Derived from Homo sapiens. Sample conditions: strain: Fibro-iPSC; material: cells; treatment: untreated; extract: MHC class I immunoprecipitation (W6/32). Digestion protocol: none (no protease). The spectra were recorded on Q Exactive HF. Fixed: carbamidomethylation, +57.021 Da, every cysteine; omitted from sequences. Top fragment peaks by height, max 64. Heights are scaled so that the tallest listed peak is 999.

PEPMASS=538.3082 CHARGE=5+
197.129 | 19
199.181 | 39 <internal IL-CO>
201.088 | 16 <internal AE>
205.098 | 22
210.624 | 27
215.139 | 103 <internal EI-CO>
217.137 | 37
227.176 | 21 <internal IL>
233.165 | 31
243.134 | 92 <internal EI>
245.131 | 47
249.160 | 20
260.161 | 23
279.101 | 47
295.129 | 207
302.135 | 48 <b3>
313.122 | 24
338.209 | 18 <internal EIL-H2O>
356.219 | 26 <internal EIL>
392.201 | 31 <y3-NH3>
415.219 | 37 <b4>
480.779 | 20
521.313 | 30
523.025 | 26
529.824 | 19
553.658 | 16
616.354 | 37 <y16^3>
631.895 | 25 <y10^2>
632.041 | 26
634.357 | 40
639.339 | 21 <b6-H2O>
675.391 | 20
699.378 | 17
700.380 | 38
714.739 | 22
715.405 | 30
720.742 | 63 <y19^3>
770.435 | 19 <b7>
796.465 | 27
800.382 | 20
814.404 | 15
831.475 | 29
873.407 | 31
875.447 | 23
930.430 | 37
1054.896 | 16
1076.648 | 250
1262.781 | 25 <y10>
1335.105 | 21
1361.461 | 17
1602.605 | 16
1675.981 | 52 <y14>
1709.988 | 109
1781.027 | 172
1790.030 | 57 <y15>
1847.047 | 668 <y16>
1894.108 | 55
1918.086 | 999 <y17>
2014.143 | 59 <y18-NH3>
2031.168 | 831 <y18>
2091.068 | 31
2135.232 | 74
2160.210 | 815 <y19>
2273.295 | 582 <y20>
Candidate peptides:
1) TAEILELAGNAARDNKKTRIIPRH	0.90
Modified residues: none
Formula: C115H199N39O35
Error: +2.1 ppm
Cleavages seen: 9 of 23
Neutral mass: 2686.505 Da
Order not fixed by the main ion series: T1-E3, A11-D14, N15-H24